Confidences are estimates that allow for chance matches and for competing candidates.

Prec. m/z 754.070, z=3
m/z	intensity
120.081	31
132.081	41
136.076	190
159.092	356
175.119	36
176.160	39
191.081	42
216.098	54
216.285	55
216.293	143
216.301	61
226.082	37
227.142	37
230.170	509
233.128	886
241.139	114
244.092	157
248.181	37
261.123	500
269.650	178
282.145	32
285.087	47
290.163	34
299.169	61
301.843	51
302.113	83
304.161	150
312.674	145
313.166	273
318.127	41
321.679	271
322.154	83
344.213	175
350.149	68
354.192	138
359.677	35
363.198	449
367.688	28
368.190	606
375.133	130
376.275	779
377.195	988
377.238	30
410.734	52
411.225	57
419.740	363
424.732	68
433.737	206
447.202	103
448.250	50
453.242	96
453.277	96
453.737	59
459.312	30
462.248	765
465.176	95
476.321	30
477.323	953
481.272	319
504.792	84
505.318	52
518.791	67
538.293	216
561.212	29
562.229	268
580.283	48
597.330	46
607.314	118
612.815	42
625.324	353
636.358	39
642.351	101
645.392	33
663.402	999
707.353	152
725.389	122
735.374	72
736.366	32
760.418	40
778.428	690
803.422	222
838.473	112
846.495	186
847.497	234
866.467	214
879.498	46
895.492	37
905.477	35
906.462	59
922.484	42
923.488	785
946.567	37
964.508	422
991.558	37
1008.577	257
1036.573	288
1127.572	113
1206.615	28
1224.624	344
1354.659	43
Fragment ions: y3 663.402, b5²⁺ 377.195, y2 477.323, int(PY-CO) 233.128, b7 923.488, y1 376.275, b7²⁺ 462.248, y4 778.428, b5-H2O²⁺ 368.190, cleaved tag 230.170, int(PY) 261.123, y5 964.508, Imm-W 159.092, b4 625.324, y7 1224.624, b2 481.272, b8 1036.573, b4²⁺ 313.166, int(PYWD) 562.229, a8 1008.577, b3 538.293, b6 866.467, b6²⁺ 433.737, Imm-Y 136.076, b3²⁺ 269.650, b1 344.213, b4-H2O²⁺ 304.161, b4-H2O 607.314, b2²⁺ 241.139, y6 1127.572, a6 838.473, int(PYW) 447.202, b7-H2O²⁺ 453.242, a2 453.277, int(YWD) 465.176, int(YW-CO) 322.154, int(WD) 302.113, b5-H2O 735.374, b6-H2O²⁺ 424.732, int(YW) 350.149, b8²⁺ 518.791, int(QIG) 299.169, b7-NH3 906.462, b7-NH3²⁺ 453.737, int(SQ) 216.098, a4 597.330, y7²⁺ 612.815, y4-H2O 760.418, a7 895.492, b7-H2O 905.477, y3-H2O 645.392, y2-H2O 459.312, y7-H2O 1206.615
Candidate: [+229.1629]-NHGSQIGIPYWDWTK[+229.1629] (0.99)
Calculated mass: 2259.1842 Da; Bonds covered: 14 of 14

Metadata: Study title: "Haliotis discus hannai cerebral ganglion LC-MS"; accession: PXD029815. Organism of origin: Haliotis discus hannai. Proteolytic enzyme: trypsin. Setup: LTQ FT, HCD.